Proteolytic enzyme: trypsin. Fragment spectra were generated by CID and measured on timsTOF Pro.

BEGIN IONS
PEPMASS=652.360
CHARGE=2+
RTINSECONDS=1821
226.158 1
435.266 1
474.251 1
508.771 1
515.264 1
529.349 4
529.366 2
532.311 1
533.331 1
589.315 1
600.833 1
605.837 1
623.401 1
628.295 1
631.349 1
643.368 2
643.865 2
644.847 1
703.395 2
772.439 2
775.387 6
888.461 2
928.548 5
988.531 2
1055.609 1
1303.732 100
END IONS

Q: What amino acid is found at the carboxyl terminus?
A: That is arginine (R).

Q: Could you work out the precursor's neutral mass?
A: Take the m/z, subtract 1.00728, multiply what remains by 2, and you get 1302.705 Da.

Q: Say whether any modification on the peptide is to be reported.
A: Nope.

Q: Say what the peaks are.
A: {"508.771": "b9^2+", "515.264": "b4-NH3", "529.349": "y4", "589.315": "b5", "643.368": "p-H2O^2+", "643.865": "p-NH3^2+", "772.439": "y7", "775.387": "b7", "888.461": "b8", "928.548": "y8", "1303.732": "p"}

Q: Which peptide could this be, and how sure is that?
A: FIDRGADLQIR
Match confidence: high, 99%

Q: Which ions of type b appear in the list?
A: b5, b7, b8 and b9.